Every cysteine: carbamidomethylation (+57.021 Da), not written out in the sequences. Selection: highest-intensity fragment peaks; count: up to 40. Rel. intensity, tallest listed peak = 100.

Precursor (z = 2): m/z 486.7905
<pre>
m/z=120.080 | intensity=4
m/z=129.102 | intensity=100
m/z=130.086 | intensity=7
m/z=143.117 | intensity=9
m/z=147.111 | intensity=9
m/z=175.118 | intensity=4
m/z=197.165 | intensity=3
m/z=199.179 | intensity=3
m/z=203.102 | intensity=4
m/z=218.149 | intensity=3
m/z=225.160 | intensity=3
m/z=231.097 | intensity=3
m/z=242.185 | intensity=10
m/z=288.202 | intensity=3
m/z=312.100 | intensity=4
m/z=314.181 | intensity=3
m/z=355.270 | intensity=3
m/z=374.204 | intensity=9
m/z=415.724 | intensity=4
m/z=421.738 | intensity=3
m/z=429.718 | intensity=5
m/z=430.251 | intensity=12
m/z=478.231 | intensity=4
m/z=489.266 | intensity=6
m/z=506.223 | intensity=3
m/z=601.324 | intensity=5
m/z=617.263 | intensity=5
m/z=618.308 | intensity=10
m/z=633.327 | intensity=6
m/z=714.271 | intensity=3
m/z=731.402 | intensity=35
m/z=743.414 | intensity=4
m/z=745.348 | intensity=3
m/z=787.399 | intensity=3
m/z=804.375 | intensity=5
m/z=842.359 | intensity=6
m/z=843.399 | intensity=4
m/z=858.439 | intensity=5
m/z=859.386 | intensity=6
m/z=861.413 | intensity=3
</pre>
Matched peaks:
m/z 147.111: y1 +K
m/z 218.149: y2 +A
m/z 489.266: y5 +EAA
m/z 618.308: y6 +E
m/z 731.402: y7 +I
m/z 430.251: y8++ +K
m/z 242.185: b2 +LK
m/z 355.270: b3 +I
m/z 129.102: y1-H2O
m/z 130.086: y1-NH3
m/z 421.738: y8-NH3++
m/z 225.160: b2-NH3
Proposed sequence: LKIEEAAAK 0.99
Error: +1.3 ppm
Bonds covered: 6 of 8
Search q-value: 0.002
Measured neutral mass: 971.566 Da
Order not fixed by the main ion series: E5-A7

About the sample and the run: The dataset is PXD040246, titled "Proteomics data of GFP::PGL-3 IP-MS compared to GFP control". This sample is of Caenorhabditis elegans origin. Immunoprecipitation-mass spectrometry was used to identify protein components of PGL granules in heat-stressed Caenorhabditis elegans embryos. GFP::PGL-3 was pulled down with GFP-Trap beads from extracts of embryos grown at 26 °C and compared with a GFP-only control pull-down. Sample details: material: embryos; treatment: heat stress (26 °C); extract: GFP-Trap immunoprecipitation. The protein sample was treated with trypsin for digestion. Fragmentation was carried out by HCD, with Orbitrap Exploris 480 as the instrument.